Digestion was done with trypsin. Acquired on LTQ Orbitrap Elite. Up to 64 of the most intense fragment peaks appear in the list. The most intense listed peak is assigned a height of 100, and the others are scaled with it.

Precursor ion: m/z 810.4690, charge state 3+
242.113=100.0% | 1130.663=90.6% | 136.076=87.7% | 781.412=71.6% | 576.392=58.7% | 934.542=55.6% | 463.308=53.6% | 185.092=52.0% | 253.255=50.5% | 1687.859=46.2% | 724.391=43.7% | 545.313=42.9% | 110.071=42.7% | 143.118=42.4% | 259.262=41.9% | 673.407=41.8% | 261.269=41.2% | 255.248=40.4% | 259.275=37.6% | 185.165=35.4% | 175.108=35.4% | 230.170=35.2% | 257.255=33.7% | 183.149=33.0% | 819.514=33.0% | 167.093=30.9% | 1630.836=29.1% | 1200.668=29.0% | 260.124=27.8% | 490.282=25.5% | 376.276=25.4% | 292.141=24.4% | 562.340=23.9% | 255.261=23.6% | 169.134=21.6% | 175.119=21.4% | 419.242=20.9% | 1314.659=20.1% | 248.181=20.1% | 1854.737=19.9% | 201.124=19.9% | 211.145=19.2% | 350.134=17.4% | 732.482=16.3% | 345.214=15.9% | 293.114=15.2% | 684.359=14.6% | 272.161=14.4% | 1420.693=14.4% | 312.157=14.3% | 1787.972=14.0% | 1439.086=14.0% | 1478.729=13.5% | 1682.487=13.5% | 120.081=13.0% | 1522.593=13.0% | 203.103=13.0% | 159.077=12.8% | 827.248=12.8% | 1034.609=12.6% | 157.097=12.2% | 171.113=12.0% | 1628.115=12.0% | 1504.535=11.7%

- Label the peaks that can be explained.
  1130.663 y9, 576.392 y3, 934.542 y7, 463.308 y2, 673.407 b4, 230.170 tag ion, 819.514 y6, 1200.668 b9, 376.276 y1, 732.482 y5, 312.157 int DVP

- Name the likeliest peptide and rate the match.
  #1 DTVK[TMT6plex]LEGIDVPVDSGVLSK[TMT6plex] (almost certain)

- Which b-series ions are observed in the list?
  b4 and b9.

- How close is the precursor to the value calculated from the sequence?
  Calculated m/z 810.4683 implies an error of +0.9 ppm.

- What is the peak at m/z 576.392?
  That peak, m/z 576.392, is y3: the last 3 residues (LSK), charge 1+.

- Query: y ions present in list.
  y1, y2, y3, y5, y6, y7 and y9.